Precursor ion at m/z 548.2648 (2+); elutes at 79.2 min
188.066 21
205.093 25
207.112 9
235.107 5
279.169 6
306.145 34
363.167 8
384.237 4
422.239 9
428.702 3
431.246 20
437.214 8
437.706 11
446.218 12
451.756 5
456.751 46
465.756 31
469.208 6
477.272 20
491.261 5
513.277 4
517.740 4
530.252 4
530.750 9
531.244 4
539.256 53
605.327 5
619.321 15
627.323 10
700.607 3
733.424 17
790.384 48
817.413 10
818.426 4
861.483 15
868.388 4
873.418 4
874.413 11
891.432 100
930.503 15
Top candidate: GAVRENYTW (confidence 99%)
Mods: none
Chemical formula: C49H70N14O15
Calculated monoisotopic mass: 1094.5145 Da
Bonds covered: 6 of 8
Protein match: NudC domain-containing protein 3 (NUDCD3, Q8IVD9)
Location: 184-192
Organism: Homo sapiens
Neutral mass: 1094.515 Da
Peak assignments:
205.09  y1
306.15  y2
469.21  y3
868.39  y6
384.24  b4
513.28  b5
627.32  b6
790.38  b7
891.43  b8
446.22  b8(2+)
873.42  b8-H2O
874.41  b8-NH3
437.21  b8-H2O(2+)
437.71  b8-NH3(2+)
539.26  prec-H2O(2+)
Apparently also in the isolation window: AYQKQPTIF (2+), giving b2 235.11, y2 279.17, b3 363.17, y4 477.27, b4 491.26, y5 605.33, b5 619.32, y6 733.42, y7 861.48, b8 930.50

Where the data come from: Derived from Homo sapiens. The sample: material: peripheral blood mononuclear cells; clinical group: acute myeloid leukemia; extract: HLA-bound peptides (immunoprecipitation). The peptides were not produced by a protease digestion step. Fragmentation used: CID.